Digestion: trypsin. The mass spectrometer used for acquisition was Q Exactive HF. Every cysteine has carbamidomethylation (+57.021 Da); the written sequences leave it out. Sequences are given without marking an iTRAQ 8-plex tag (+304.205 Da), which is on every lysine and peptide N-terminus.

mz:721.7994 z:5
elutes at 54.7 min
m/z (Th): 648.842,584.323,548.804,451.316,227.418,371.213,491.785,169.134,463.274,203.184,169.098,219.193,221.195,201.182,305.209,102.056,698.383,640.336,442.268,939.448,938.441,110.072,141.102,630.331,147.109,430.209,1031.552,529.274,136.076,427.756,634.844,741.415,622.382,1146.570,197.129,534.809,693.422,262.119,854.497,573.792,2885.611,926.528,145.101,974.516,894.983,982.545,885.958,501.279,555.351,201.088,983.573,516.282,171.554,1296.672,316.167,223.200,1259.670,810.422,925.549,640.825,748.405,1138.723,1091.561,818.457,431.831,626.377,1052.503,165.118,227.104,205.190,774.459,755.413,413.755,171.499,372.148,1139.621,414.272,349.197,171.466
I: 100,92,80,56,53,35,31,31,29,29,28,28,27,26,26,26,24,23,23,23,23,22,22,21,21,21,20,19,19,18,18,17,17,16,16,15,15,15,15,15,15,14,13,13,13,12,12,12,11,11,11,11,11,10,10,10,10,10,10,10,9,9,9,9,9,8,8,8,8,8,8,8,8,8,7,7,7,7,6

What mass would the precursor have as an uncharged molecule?
Result 3603.961 Da; calc: (m/z − 1.00728) × 5.

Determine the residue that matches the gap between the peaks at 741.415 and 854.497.
The residue mass of leucine or isoleucine (L/I) is 113.084, which matches the gap of 113.082.

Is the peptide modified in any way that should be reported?
Yes. Modification entry: deamidation on N22.

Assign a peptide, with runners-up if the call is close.
#1 HIADLAGNAEVILPVPAFNVIN[Deamidated]GGSHAGNK	0.99

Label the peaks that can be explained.
102.06 -> immonium E; 110.07 -> immonium H; 141.10 -> int PA-28; 169.10 -> int PA; 169.13 -> int PV-28; 197.13 -> int PV; 201.09 -> int AE; 262.12 -> int FN; 305.21 -> intact tag; 316.17 -> int PAF; 371.21 -> b4^2; 372.15 -> int GNAE; 414.27 -> a1; 427.76 -> b5^2; 430.21 -> int PAFN; 442.27 -> b1; 451.32 -> y1; 463.27 -> b6^2; 491.79 -> b7^2; 516.28 -> y8^2; 529.27 -> int PAFNV; 548.80 -> b8^2; 555.35 -> b2; 573.79 -> y9^2; 584.32 -> b9^2; 622.38 -> y3; 630.33 -> y10^2; 640.34 -> b10-17^2; 648.84 -> b10^2; 693.42 -> y4; 698.38 -> b11^2; 741.42 -> b4; 810.42 -> y13^2; 854.50 -> b5; 885.96 -> y15-17^2; 925.55 -> b6; 974.52 -> y7; 982.55 -> b7; 1031.55 -> y8; 1146.57 -> y9; 1259.67 -> y10; 1296.67 -> b10